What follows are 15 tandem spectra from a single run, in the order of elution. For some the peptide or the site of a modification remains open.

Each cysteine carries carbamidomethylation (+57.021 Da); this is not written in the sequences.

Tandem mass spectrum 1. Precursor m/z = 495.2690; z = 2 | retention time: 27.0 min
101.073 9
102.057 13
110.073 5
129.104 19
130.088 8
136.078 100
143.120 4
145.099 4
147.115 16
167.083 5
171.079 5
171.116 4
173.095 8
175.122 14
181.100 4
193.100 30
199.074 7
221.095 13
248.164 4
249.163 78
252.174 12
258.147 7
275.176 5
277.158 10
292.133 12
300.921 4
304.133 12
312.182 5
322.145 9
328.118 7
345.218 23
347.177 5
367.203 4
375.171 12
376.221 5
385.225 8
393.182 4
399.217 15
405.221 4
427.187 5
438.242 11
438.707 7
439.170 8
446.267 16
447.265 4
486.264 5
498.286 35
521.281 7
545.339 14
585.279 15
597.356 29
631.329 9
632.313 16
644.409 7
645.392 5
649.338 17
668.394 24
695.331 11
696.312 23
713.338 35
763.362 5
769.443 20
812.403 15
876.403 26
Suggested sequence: ESEVVTPTK
P(correct): 0.90
Calculated monoisotopic mass: 988.5077 Da; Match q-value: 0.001; Order taken from the database: E1-E3
Fragment matches:
| m/z | ion |
|---|---|
| 102.057 | a1 |
| 129.104 | y1-H2O |
| 130.088 | y1-NH3 |
| 147.115 | y1 |
| 199.074 | b2-H2O |
| 248.164 | y2 |
| 328.118 | b3-H2O |
| 345.218 | y3 |
| 427.187 | b4-H2O |
| 446.267 | y4 |
| 486.264 | precursor-H2O²⁺ |
| 545.339 | y5 |
| 644.409 | y6 |
Probably co-isolated: LYQM(+15.99)YQK, charge 2, m/z 495.25; its peaks: y2 275.176, b2 277.158, b3 405.221, y3 438.242, y4 585.279, y5 713.338, y6 876.403

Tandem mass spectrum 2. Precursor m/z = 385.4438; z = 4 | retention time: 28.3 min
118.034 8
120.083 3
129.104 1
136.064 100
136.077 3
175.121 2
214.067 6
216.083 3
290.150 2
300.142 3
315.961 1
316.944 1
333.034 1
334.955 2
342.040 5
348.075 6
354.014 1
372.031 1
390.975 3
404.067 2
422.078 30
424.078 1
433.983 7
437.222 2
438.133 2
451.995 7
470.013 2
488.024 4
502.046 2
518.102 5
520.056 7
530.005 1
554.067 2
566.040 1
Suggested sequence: ARQENKPDYFDR
P(correct): 0.90
Calculated monoisotopic mass: 1537.7274 Da; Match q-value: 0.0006; Order taken from the database: A1-Y9
Fragment matches:
| m/z | ion |
|---|---|
| 120.083 | imm F |
| 136.077 | imm Y |
| 175.121 | y1 |
| 290.150 | y2 |
| 437.222 | y3 |

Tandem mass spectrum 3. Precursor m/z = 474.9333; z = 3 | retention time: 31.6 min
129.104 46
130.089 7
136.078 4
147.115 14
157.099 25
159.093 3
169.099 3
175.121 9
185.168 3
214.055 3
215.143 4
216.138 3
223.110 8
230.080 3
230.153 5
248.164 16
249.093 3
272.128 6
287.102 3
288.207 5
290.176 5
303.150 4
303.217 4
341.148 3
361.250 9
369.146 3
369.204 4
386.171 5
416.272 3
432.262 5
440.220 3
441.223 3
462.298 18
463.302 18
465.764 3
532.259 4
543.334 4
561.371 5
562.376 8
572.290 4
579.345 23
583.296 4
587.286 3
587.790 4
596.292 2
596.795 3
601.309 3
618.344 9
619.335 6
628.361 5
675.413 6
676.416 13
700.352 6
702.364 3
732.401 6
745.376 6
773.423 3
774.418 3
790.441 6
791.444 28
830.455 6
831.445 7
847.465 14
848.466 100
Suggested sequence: KTAGLCNVPIGHR
P(correct): 0.90
Calculated monoisotopic mass: 1421.7562 Da; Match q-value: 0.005; Order taken from the database: K1-T2, A3-N7, P9-I10, G11-H12
Fragment matches:
| m/z | ion |
|---|---|
| 175.121 | y1 |
| 230.153 | b2 |
| 290.176 | y5²⁺ |
| 369.204 | y3 |
| 579.345 | y5 |
| 745.376 | b7 |
Probably co-isolated: VGDNVTLTK, charge 2, m/z 473.77; its peaks: y1 147.115, b2 157.099, y2 248.164, b3 272.128, y3 361.250, b4 386.171, y4 462.298, y5 561.371, y6 675.413, y7 790.441, y8 847.465

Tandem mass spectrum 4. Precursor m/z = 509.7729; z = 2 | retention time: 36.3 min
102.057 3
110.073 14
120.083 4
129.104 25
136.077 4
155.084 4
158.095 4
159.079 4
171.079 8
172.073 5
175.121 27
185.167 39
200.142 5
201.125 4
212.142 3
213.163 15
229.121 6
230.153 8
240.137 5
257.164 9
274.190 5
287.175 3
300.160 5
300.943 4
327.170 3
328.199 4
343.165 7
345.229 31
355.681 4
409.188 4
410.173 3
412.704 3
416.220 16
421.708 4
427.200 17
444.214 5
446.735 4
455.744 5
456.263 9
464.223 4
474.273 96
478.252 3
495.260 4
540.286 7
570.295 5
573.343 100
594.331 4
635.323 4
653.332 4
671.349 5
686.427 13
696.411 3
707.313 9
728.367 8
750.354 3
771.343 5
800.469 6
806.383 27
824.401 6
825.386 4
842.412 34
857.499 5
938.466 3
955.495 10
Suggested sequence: LVVNEDMAK
P(correct): 0.90
Calculated monoisotopic mass: 1017.5165 Da; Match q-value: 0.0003; Order taken from the database: L1-V2, N4-E5, D6-K9
Fragment matches:
| m/z | ion |
|---|---|
| 185.167 | a2 |
| 201.125 | y2-NH3 |
| 213.163 | b2 |
| 444.214 | y8-H2O²⁺ |
| 464.223 | y4 |
| 707.313 | y6 |
| 806.383 | y7 |

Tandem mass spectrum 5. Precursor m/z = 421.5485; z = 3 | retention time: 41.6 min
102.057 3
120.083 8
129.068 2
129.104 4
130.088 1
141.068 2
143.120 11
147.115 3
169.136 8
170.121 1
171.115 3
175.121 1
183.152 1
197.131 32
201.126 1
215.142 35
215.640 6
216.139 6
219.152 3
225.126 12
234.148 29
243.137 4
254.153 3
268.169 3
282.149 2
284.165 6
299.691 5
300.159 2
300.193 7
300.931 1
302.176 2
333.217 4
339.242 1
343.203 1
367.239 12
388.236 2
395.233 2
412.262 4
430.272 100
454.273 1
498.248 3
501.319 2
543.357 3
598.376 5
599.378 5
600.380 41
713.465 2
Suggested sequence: FVEEFIGHER
P(correct): 0.60
Fragment matches:
| m/z | ion |
|---|---|
| 120.083 | imm F |
| 175.121 | y1 |
| 219.152 | a2 |
| 498.248 | y4 |

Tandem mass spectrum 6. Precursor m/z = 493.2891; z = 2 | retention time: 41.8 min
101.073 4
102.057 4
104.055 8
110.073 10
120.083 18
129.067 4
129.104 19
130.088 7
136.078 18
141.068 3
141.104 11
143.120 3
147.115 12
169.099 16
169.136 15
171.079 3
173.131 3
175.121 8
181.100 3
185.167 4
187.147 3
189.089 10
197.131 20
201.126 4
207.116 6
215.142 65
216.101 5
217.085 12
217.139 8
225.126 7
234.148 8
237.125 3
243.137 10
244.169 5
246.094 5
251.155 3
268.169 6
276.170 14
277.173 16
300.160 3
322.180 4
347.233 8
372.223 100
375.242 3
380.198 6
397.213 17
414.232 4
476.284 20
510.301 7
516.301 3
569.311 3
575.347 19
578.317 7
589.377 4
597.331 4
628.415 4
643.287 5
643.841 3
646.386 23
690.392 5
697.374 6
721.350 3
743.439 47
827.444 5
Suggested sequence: ELPAVEISK
P(correct): 0.99
Calculated monoisotopic mass: 984.5492 Da; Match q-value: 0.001; Order taken from the database: E1-L2
Fragment matches:
| m/z | ion |
|---|---|
| 102.057 | a1 |
| 129.104 | y1-H2O |
| 130.088 | y1-NH3 |
| 141.104 | internal PA-CO |
| 147.115 | y1 |
| 169.099 | internal PA |
| 173.131 | internal IS-CO |
| 201.126 | internal IS |
| 215.142 | a2 |
| 225.126 | b2-H2O |
| 234.148 | y2 |
| 243.137 | b2 |
| 268.169 | internal PAV |
| 300.160 | internal AVE |
| 322.180 | b3-H2O |
| 347.233 | y3 |
| 372.223 | y7²⁺ |
| 397.213 | internal PAVE |
| 510.301 | b5 |
| 575.347 | y5 |
| 597.331 | internal PAVEIS |
| 646.386 | y6 |
| 743.439 | y7 |

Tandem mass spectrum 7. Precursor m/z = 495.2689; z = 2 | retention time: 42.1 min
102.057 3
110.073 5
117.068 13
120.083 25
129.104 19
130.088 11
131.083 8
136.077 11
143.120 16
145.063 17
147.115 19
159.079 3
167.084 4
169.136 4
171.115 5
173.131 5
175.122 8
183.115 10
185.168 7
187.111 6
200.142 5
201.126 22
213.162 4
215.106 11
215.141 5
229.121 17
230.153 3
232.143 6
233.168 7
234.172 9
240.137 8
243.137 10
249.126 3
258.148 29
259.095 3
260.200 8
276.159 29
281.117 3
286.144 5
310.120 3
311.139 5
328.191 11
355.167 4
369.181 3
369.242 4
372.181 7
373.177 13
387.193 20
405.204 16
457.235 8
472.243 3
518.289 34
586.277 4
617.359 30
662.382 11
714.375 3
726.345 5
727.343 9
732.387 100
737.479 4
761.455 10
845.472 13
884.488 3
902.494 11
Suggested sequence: SGIDVLEEK
P(correct): 0.99
Calculated monoisotopic mass: 988.5077 Da; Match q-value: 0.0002; Order taken from the database: none
Fragment matches:
| m/z | ion |
|---|---|
| 102.057 | imm E |
| 117.068 | a2 |
| 129.104 | y1-H2O |
| 130.088 | y1-NH3 |
| 143.120 | internal GI-CO |
| 145.063 | b2 |
| 147.115 | y1 |
| 171.115 | internal GI |
| 185.168 | internal VL-CO |
| 187.111 | internal DV-CO |
| 201.126 | internal ID-CO |
| 213.162 | internal VL |
| 215.106 | internal DV |
| 215.141 | internal LE-CO |
| 229.121 | internal ID |
| 230.153 | a3 |
| 240.137 | b3-H2O |
| 243.137 | internal LE |
| 258.148 | b3 |
| 259.095 | internal EE |
| 276.159 | y2 |
| 286.144 | internal GID |
| 328.191 | internal IDV |
| 355.167 | b4-H2O |
| 372.181 | internal LEE |
| 373.177 | b4 |
| 387.193 | y3-H2O |
| 405.204 | y3 |
| 457.235 | internal DVLE |
| 472.243 | b5 |
| 518.289 | y4 |
| 617.359 | y5 |
| 714.375 | b7 |
| 732.387 | y6 |
| 845.472 | y7 |
| 884.488 | y8-H2O |
| 902.494 | y8 |

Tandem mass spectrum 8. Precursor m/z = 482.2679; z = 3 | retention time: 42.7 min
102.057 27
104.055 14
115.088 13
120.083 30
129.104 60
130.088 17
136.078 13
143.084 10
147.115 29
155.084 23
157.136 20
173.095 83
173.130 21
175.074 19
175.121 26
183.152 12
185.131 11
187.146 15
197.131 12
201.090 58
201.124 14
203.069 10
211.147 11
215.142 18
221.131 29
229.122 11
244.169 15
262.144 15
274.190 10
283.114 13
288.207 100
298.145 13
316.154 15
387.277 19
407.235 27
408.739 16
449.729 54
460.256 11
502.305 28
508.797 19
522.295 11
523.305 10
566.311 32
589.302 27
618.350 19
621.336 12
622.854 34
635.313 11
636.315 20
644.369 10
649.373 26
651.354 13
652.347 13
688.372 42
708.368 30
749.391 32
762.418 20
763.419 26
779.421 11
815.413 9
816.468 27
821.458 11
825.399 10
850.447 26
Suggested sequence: AEIDSIKVEGDLR
P(correct): 0.65
Lower-ranked matches: AEIDSLKVEGDLR - 0.30
Fragment matches for the leading candidate:
| m/z | ion |
|---|---|
| 102.057 | imm E |
| 173.095 | a2 |
| 175.121 | y1 |
| 201.090 | b2 |
| 288.207 | y2 |
| 298.145 | internal IDS-H2O |
| 316.154 | internal IDS |
| 408.739 | y7²⁺ |
| 460.256 | y4 |
| 508.797 | y9²⁺ |
| 566.311 | y10²⁺ |
| 589.302 | y5 |
| 622.854 | y11²⁺ |
| 688.372 | y6 |
| 816.468 | y7 |
Probably co-isolated: DSNFDIVR, charge 2, m/z 483.25; its peaks: b2 203.069, y2 274.190, y3 387.277, y4 502.305, y5 649.373, y6 763.419

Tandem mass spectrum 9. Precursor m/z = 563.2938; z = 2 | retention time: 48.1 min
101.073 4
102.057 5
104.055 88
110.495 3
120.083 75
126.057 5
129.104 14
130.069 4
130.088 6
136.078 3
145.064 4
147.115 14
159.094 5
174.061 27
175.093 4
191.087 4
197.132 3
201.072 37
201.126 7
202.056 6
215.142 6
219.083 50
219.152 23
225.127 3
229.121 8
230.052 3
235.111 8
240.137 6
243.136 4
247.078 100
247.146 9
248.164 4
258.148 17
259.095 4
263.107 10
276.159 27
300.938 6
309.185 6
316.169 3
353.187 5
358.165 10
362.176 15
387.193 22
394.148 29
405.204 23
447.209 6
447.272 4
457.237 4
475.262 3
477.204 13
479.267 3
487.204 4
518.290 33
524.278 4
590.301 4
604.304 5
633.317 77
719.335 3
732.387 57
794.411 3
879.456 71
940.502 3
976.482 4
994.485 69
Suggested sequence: M(+15.99)ALDSIFANK
P(correct): 0.90
Calculated monoisotopic mass: 1124.5536 Da; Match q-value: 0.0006; Order taken from the database: M1-A2, D4-I6, F7-N9
Fragment matches:
| m/z | ion |
|---|---|
| 104.055 | imm M |
| 120.083 | imm F |
| 130.088 | y1-NH3 |
| 147.115 | y1 |
| 191.087 | a2 |
| 201.072 | b2-H2O |
| 219.083 | b2 |
| 479.267 | y4 |
| 794.411 | y7 |

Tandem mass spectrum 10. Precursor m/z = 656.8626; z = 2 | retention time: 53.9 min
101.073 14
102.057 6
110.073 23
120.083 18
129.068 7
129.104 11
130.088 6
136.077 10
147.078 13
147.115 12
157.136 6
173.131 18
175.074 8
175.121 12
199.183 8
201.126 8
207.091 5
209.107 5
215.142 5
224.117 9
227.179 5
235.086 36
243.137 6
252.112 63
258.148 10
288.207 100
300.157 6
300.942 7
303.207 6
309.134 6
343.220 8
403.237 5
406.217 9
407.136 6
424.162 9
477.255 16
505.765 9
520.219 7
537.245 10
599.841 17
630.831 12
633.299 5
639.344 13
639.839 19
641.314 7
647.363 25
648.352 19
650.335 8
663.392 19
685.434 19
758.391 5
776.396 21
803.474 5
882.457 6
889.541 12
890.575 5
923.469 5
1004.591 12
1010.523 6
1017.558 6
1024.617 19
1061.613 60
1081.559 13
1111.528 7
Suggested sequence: NHGDLIFIDLR
P(correct): 0.99
Calculated monoisotopic mass: 1311.6935 Da; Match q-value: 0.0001; Order taken from the database: F7-I8
Fragment matches:
| m/z | ion |
|---|---|
| 110.073 | imm H |
| 120.083 | imm F |
| 175.121 | y1 |
| 199.183 | internal LI-CO |
| 224.117 | a2 |
| 227.179 | internal LI |
| 235.086 | b2-NH3 |
| 252.112 | b2 |
| 288.207 | y2 |
| 309.134 | b3 |
| 403.237 | y3 |
| 407.136 | b4-NH3 |
| 424.162 | b4 |
| 520.219 | b5-NH3 |
| 537.245 | b5 |
| 599.841 | y10²⁺ |
| 648.352 | precursor-NH3²⁺ |
| 650.335 | b6 |
| 663.392 | y5 |
| 1004.591 | y8 |
| 1061.613 | y9 |
Probably co-isolated: SM(+15.99)VGHLLGAAGAIEGIACVK, charge 3, m/z 657.36; its peaks: y1 147.115, y3 406.217, y4 477.255, b6 641.314, y6 647.363, b9 882.457, b11 1010.523, y10 1017.558, b12 1081.559

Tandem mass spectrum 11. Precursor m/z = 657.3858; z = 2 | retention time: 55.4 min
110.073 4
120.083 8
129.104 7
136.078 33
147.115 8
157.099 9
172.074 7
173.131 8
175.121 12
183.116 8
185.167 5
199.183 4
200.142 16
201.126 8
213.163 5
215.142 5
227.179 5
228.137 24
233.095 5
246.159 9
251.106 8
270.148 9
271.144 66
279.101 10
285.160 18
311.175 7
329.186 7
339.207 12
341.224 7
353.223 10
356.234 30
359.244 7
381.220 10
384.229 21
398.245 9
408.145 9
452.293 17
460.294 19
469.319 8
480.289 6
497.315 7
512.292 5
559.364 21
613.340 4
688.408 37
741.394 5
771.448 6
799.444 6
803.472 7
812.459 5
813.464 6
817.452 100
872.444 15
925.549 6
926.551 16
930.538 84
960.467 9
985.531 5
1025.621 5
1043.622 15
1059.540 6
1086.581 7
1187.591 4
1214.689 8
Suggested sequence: VGNLLEEVTIAR
P(correct): 0.99
Calculated monoisotopic mass: 1312.7351 Da; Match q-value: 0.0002; Order taken from the database: none
Fragment matches:
| m/z | ion |
|---|---|
| 129.104 | a2 |
| 157.099 | b2 |
| 172.074 | internal GN |
| 173.131 | internal VT-CO |
| 175.121 | y1 |
| 183.116 | internal VT-H2O |
| 199.183 | internal LL-CO |
| 201.126 | internal VT |
| 215.142 | internal TI |
| 227.179 | internal LL |
| 246.159 | y2 |
| 271.144 | b3 |
| 285.160 | internal GNL |
| 341.224 | internal NLL |
| 356.234 | a4 |
| 359.244 | y3 |
| 384.229 | b4 |
| 398.245 | internal GNLL |
| 460.294 | y4 |
| 469.319 | a5 |
| 480.289 | b5-NH3 |
| 497.315 | b5 |
| 559.364 | y5 |
| 688.408 | y6 |
| 799.444 | y7-H2O |
| 817.452 | y7 |
| 930.538 | y8 |
| 1025.621 | y9-H2O |
| 1043.622 | y9 |
| 1214.689 | y11 |
Probably co-isolated: INTIMQTAFFK, charge 2, m/z 657.36; its peaks: y1 147.115, b2 228.137, b3 329.186, y4 512.292, y5 613.340, y7 872.444, y8 985.531, y9 1086.581

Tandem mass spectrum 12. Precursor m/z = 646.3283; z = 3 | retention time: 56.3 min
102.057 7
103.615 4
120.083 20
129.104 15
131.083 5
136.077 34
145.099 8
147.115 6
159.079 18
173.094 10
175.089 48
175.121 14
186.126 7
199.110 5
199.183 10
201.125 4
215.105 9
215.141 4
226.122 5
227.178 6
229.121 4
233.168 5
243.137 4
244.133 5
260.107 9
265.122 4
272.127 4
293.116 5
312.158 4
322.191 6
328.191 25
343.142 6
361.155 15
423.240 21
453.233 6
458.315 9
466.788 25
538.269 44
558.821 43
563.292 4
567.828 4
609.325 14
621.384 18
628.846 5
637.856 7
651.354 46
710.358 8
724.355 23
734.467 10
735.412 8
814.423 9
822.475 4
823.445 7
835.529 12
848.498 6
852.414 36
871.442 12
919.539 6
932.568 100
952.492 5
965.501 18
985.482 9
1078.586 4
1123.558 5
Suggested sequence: GKFTEFLENGYIDTFR
P(correct): 0.99
Calculated monoisotopic mass: 1935.9367 Da; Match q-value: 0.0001; Order taken from the database: G1-K2, F3-E5
Fragment matches:
| m/z | ion |
|---|---|
| 102.057 | imm E |
| 120.083 | imm F |
| 136.077 | imm Y |
| 175.121 | y1 |
| 186.126 | b2 |
| 322.191 | y2 |
| 423.240 | y3 |
| 538.269 | y4 |
| 563.292 | b5 |
| 651.354 | y5 |
| 710.358 | b6 |
| 814.423 | y6 |
| 823.445 | b7 |
| 871.442 | y7 |
| 952.492 | b8 |
| 985.482 | y8 |
| 1123.558 | b10 |

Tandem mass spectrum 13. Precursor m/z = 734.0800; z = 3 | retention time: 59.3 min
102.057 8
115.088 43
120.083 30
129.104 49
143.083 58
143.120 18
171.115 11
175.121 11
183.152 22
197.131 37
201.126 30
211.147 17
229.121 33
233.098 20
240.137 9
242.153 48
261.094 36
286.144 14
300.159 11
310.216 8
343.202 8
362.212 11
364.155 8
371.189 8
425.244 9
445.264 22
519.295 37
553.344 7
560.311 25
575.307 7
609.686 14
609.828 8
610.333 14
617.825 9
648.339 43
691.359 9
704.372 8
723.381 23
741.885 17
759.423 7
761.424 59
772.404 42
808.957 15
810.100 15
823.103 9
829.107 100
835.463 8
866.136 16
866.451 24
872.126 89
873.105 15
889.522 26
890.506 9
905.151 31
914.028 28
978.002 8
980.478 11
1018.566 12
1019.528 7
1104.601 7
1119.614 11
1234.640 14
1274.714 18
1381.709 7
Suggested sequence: EMLPIVDKPTIQFIVEEAK
P(correct): 0.90
Calculated monoisotopic mass: 2199.1861 Da; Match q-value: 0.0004; Order taken from the database: E1-M2, P4-I5, D7-K8, P9-Q12, F13-I14, V15-K19
Fragment matches:
| m/z | ion |
|---|---|
| 102.057 | a1 |
| 120.083 | imm F |
| 129.104 | y1-H2O |
| 201.126 | y2-NH3 |
| 233.098 | a2 |
| 261.094 | b2 |
| 575.307 | y5 |
| 609.686 | y16³⁺ |
| 759.423 | y13²⁺ |
| 808.957 | y14²⁺ |
| 835.463 | y7 |
| 914.028 | y16²⁺ |
| 1274.714 | y11 |

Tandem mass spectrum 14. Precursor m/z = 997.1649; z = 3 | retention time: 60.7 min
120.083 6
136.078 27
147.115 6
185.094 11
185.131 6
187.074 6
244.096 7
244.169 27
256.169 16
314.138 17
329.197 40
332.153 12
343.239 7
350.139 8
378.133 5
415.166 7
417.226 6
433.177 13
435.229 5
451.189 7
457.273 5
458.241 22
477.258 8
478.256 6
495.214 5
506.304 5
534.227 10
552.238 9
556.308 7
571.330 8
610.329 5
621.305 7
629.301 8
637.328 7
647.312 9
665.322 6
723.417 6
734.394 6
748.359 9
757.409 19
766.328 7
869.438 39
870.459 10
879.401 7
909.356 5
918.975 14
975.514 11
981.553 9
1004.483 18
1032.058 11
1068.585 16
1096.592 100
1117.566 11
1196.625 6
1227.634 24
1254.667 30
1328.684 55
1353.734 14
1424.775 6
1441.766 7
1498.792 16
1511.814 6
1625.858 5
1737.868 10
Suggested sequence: EGYTFDDVLLVPAESHVLPNDVDMSVK
P(correct): 0.90
Calculated monoisotopic mass: 2988.4427 Da; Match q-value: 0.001; Order taken from the database: E1-G2, D6-V8, P12-V17, P19-V26
Fragment matches:
| m/z | ion |
|---|---|
| 120.083 | imm F |
| 136.078 | imm Y |
| 147.115 | y1 |
| 187.074 | b2 |
| 350.139 | b3 |
| 378.133 | internal FDD |
| 433.177 | b4-H2O |
| 451.189 | b4 |
| 621.305 | internal PAESHV |
| 869.438 | y16²⁺ |
| 918.975 | y17²⁺ |
| 975.514 | y18²⁺ |
| 1004.483 | y9 |
| 1032.058 | y19²⁺ |
| 1117.566 | y10 |
| 1196.625 | y22²⁺ |
| 1737.868 | y16 |
Probably co-isolated: LAALNSAVWSGGTFIYVPK, charge 2, m/z 997.55; its peaks: b2 185.131, y2 244.169, b3 256.169, y3 343.239, y4 506.304, y9 981.553, y10 1068.585, y11 1254.667, y12 1353.734, y13 1424.775, y14 1511.814, y15 1625.858

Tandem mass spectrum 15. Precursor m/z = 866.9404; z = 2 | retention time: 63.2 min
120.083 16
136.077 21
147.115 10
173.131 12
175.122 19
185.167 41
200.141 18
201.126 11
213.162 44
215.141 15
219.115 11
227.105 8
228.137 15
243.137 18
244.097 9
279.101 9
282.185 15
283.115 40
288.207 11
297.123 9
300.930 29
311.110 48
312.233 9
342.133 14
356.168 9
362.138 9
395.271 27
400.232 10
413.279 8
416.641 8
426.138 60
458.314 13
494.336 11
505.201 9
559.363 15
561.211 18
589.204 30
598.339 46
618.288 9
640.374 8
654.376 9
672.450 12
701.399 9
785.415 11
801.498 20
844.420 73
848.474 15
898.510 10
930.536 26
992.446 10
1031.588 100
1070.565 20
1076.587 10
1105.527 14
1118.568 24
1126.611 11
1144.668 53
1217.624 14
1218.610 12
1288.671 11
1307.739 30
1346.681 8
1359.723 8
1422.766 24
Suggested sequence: M(+15.99)YDYITEELTGILR
P(correct): 0.99
Calculated monoisotopic mass: 1731.8389 Da; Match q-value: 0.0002; Order taken from the database: M1-Y2, G11-I12
Fragment matches:
| m/z | ion |
|---|---|
| 136.077 | imm Y |
| 175.122 | y1 |
| 215.141 | internal IT |
| 243.137 | internal EL |
| 279.101 | internal YD |
| 283.115 | a2 |
| 288.207 | y2 |
| 311.110 | b2 |
| 362.138 | b3-CH4SO |
| 426.138 | b3 |
| 458.314 | y4 |
| 559.363 | y5 |
| 561.211 | a4 |
| 589.204 | b4 |
| 654.376 | y11²⁺ |
| 672.450 | y6 |
| 801.498 | y7 |
| 930.536 | y8 |
| 1031.588 | y9 |
| 1144.668 | y10 |
| 1307.739 | y11 |
| 1422.766 | y12 |

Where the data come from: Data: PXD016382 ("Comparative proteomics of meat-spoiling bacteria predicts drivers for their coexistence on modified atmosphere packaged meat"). Sample conditions: material: bacterial cells; medium: meat simulation medium; time: exponential growth phase. Digestion of the proteins employed trypsin. Acquired on Q Exactive HF-X with HCD.